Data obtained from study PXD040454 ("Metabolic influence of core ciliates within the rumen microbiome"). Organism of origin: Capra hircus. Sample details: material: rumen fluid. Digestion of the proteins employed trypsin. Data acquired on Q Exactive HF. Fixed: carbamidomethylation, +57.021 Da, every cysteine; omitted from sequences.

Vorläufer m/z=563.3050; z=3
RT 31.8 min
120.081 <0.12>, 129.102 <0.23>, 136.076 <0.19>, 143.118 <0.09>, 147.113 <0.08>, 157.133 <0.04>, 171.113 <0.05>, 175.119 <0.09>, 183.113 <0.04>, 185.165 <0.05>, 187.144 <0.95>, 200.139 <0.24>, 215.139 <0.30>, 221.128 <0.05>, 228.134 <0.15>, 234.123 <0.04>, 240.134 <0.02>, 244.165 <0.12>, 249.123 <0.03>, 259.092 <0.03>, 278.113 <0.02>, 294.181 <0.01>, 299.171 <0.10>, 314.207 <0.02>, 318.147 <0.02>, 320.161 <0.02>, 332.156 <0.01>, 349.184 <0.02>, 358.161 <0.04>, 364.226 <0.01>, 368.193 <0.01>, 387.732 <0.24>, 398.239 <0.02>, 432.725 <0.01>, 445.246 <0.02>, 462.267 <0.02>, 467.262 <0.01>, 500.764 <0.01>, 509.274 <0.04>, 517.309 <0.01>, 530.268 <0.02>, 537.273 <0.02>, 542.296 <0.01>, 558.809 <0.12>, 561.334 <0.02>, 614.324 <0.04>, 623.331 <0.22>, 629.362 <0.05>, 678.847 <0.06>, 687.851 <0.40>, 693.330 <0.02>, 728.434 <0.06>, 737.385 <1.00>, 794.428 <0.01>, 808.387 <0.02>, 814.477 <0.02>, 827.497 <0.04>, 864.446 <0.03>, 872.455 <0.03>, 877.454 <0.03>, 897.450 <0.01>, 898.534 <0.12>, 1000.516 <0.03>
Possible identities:
1. TIVEEVQDGRVISSR: confident, 99%
Modified residues: none
Chemical formula: C70H122N22O26
Error: +1.8 ppm
Intensity explained: 68%
Organism: Capra hircus
Observed mass: 1686.893 Da
Order not shown by the fragments: T1-I2, G9-R10
Fragment ions: 737.39 is y(13)++, 187.14 is a(2)+, 687.85 is y(12)++, 215.14 is b(2)+, 387.73 is y(7)++, 200.14 is VQ-CO internal, 623.33 is y(11)++, 228.13 is VQ internal, 558.81 is y(10)++, 175.12 is y(1)+, 678.85 is y(12)-H2O++, 358.16 is VEE internal, 614.32 is y(11)-H2O++, 509.27 is y(9)++, 1000.52 is y(9)-NH3+, 872.46 is y(8)-NH3+, 259.09 is EE internal, 314.21 is b(3)+, 349.18 is y(3)+, 445.25 is y(8)++, 561.33 is y(5)+, 462.27 is y(4)+, 332.16 is y(3)-NH3+, 500.76 is y(9)-NH3++